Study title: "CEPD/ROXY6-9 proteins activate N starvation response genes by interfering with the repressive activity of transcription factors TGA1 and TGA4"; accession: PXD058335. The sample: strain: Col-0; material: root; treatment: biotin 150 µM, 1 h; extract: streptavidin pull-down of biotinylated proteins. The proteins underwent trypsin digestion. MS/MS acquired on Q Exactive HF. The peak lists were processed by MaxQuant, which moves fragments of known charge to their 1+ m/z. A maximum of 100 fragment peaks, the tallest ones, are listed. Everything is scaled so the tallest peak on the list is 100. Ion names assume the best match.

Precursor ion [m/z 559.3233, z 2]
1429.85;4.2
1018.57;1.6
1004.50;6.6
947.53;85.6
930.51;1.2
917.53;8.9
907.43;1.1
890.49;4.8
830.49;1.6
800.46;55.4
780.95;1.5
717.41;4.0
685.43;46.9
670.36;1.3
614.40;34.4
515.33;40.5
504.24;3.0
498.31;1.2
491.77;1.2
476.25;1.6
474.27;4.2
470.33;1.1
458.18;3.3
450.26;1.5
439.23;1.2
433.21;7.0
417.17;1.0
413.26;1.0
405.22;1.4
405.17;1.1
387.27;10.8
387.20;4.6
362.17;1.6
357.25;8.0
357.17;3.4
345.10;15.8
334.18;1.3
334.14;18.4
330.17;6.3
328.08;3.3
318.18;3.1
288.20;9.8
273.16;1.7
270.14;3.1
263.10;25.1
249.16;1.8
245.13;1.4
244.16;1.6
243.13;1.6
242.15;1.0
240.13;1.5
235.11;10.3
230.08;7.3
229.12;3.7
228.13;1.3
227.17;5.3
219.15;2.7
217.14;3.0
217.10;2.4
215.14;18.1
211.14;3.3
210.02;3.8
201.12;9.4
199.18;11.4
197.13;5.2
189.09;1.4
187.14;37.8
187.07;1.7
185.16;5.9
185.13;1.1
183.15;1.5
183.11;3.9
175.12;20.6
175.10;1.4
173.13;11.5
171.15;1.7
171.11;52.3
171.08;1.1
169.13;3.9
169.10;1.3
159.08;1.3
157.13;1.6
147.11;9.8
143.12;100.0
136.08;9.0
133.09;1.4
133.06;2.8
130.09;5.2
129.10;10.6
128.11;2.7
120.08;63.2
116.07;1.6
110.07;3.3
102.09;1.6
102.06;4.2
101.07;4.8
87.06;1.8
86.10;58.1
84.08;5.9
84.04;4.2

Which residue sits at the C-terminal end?
That is arginine (R).

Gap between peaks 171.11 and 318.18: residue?
The step is 147.07; phenylalanine (F) has residue mass 147.07 and matches it.

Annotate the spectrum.
175.12 [y1 +R], 288.20 [y2 +L], 387.27 [y3 +V], 515.33 [y4 +Q], 614.40 [y5 +V], 685.43 [y6 +A], 800.46 [y7 +D], 947.53 [y8 +F], 474.27 [y8^2+], 171.11 [b2 +AV], 318.18 [b3 +F], 433.21 [b4 +D], 504.24 [b5 +A], 498.31 [y4-17], 930.51 [y8-17], 143.12 [a2], 476.25 [a5], 159.08 [int. DA-28], 187.07 [int. DA], 228.13 [int. VQ], 235.11 [int. FD-28], 263.10 [int. FD], 334.14 [int. FDA], 362.17 [int. VFD], 84.04 [immonium Q-17], 86.10 [immonium L/I], 101.07 [immonium Q], 120.08 [immonium F]

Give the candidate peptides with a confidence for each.
AVFDAVQVLR, very high